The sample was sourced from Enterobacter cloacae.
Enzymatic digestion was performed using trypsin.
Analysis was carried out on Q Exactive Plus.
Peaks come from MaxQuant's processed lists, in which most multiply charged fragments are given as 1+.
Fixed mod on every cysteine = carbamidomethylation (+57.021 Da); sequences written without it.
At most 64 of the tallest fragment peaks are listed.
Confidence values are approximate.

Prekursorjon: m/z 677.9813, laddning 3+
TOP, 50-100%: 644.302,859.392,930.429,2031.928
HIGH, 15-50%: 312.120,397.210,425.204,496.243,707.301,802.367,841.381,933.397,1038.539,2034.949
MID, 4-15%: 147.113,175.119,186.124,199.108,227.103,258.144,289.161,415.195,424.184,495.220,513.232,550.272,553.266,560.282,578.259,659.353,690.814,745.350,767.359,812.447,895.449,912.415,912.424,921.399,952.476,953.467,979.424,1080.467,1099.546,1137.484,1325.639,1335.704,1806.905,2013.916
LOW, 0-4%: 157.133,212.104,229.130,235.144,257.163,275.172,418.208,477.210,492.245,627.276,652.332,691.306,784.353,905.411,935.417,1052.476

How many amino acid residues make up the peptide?
It contains 16 residues.

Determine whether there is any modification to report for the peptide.
Negative.

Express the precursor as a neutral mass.
Neutral mass: 2030.922 Da; formula: (m/z − 1.00728) × 3.

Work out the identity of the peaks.
147.113 -> y1+ +K, 275.172 -> y2+ +Q, 652.332 -> y5+ +FTE, 767.359 -> y6+ +D, 895.449 -> y7+ +K, 952.476 -> y8+ +G, 1099.546 -> y9+ +F, 550.272 -> y9++, 1325.639 -> y11+ +PE, 415.195 -> b3+ +REE, 578.259 -> b4+ +Y, 707.301 -> b5+ +E, 933.397 -> b7+ +PE, 1080.467 -> b8+ +F, 1137.484 -> b9+ +G, 690.814 -> b11++ +KD, 257.163 -> y2-H2O+, 258.144 -> y2-NH3+, 1052.476 -> a8+, 2031.928 -> prec+, 492.245 -> internal-KDFT

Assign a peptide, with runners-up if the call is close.
REEYEPEFGKDFTEQK, probability 99%

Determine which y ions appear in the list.
y1, y2, y5, y6, y7, y8, y9 and y11.

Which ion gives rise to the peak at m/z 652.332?
The signal at m/z 652.332 corresponds to y5+, namely the last 5 residues (FTEQK), charge 1+.

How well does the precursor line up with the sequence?
0.0 ppm, based on a calculated m/z of 677.9813.